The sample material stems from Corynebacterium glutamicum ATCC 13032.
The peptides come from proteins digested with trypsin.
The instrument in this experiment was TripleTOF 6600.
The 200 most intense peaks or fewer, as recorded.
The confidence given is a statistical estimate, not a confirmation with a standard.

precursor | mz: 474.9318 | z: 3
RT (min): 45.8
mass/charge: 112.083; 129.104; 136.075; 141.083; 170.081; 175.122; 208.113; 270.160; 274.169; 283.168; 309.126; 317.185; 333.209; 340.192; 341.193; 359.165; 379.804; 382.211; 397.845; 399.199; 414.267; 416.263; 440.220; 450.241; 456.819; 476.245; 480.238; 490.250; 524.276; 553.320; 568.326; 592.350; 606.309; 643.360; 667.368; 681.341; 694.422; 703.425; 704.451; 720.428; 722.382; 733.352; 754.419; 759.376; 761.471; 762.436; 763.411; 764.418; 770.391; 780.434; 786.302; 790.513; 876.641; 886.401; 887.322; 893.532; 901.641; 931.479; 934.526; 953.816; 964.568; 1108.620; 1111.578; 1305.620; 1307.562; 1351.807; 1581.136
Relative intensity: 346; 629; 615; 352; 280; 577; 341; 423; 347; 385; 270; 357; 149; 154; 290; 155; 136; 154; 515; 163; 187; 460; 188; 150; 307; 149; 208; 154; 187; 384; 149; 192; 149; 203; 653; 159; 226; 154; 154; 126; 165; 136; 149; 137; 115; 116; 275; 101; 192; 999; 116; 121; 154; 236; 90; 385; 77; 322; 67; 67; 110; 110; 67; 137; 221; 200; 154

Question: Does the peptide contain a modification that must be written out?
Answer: No, there is none to report.

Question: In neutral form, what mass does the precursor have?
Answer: 1421.774 Da [(m/z − 1.00728) × 3].

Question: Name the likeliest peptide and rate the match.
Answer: {"GTGVGSALLNHGIAR": 0.99}

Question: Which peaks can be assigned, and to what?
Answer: y1 at 175.122, y7-NH3²⁺ at 382.211, y4 at 416.263, y5 at 553.320, y6 at 667.368, y7-NH3 at 763.411, y7-NH3 isotope at 764.418, y8 at 893.532, y9 at 964.568, y11 at 1108.620

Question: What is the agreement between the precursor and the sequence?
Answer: The calculated value is m/z 474.9319, and the resulting error is -0.2 ppm.

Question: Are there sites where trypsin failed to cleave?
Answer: No missed sites.